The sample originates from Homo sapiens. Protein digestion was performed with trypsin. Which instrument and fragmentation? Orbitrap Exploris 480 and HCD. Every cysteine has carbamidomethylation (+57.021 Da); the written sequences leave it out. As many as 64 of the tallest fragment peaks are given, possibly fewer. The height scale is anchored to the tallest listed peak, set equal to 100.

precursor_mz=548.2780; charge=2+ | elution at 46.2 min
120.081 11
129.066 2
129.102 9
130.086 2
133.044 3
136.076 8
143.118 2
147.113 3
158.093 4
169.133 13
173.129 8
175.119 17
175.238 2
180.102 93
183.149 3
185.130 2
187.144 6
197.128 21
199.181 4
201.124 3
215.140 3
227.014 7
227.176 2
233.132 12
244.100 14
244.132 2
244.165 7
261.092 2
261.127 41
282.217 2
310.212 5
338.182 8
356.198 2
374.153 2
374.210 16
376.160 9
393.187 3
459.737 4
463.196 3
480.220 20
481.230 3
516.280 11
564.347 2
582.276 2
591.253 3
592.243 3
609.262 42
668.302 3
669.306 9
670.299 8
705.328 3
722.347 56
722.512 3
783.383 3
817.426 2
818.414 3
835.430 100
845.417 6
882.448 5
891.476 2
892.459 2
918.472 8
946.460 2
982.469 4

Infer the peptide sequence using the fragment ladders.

The precursor ion at m/z 548.2780 carries charge 2+, so its neutral mass is 1094.541 Da.

In the y series, reading runs from the C-terminus and begins at water plus a proton (19.018):
y1 175.119: +156.101 = R
y 393.187: +218.068 = a gap that fits A + M(+15.99), or M + S (order open)
y 480.220: +87.033 = S
y 609.262: +129.042 = E
y 722.347: +113.085 = L/I
y 835.430: +113.083 = L/I
y 982.469: +147.039 = M(+15.99)
Last y ion to whole peptide (MH+): 113.08 = L/I

The b ions, taken from the N-terminus, build up from a proton (1.007):
b2 261.127: +260.120 = a gap that fits L/I + M(+15.99), or P + Y (order open)
b3 374.210: +113.083 = L/I

What the steps support is LM(ox)LLES[218.068 Da]R; they leave the rest open. L = Leu or Ile.

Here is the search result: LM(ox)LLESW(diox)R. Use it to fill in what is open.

W(diox) weighs 218.069, for the gap of 218.068.
The whole peptide comes to 1094.543 Da, against 1094.541 measured.

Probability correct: 0.90
Labelled peaks:
158.093,y1-NH3
175.119,y1
197.128,b2-CH4SO
199.181,int(LL-CO)
227.176,int(LL)
233.132,a2
261.127,b2
310.212,b3-CH4SO
356.198,b3-H2O
374.210,b3
376.160,y2-NH3
393.187,y2
463.196,y3-NH3
480.220,y3
516.280,precursor-CH4SO++
591.253,y4-H2O
609.262,y4
722.347,y5
817.426,y6-H2O
835.430,y6
918.472,y7-CH4SO
982.469,y7